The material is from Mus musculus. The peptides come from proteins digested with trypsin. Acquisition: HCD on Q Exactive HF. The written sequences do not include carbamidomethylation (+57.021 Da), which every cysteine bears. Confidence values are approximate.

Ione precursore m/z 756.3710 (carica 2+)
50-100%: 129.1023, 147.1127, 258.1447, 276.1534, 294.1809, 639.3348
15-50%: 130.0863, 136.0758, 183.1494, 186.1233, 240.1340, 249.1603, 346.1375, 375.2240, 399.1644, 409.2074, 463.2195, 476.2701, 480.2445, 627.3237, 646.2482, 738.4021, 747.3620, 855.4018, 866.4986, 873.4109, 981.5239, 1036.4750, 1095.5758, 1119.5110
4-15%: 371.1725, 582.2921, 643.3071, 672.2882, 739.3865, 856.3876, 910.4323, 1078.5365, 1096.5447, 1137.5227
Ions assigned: 147.1127: y(1), 276.1534: y(2), 375.2240: y(3), 476.2701: y(4), 639.3348: y(5), 738.4021: y(6), 866.4986: y(7), 981.5239: y(8), 1095.5758: y(9), 627.3237: y(11)++, 346.1375: b(3), 646.2482: b(6), 873.4109: b(8), 1036.4750: b(9), 1137.5227: b(10), 129.1023: y(1)-H2O, 130.0863: y(1)-NH3, 258.1447: y(2)-H2O, 1078.5365: y(9)-NH3, 399.1644: b(4)-H2O, 855.4018: b(8)-H2O, 856.3876: b(8)-NH3, 1119.5110: b(10)-H2O, 747.3620: parent-H2O++, 136.0758: Y immonium
Rank 1: [-17.0265]-QFSANDKVYTVEK
Probability: 99%
Modified residues: cyclisation to pyroglutamate on the N-terminus
Theoretical neutral mass: 1510.7304 Da
Error: -1.9 ppm
Cleavages seen: 11 of 12
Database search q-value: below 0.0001
From protein: Phosphoglucomutase-1 (Pgm1, Q9D0F9)
Residues: 458-470
Taxon: Mus musculus
Neutral mass: 1510.727 Da
Order taken from the database: Q1-F2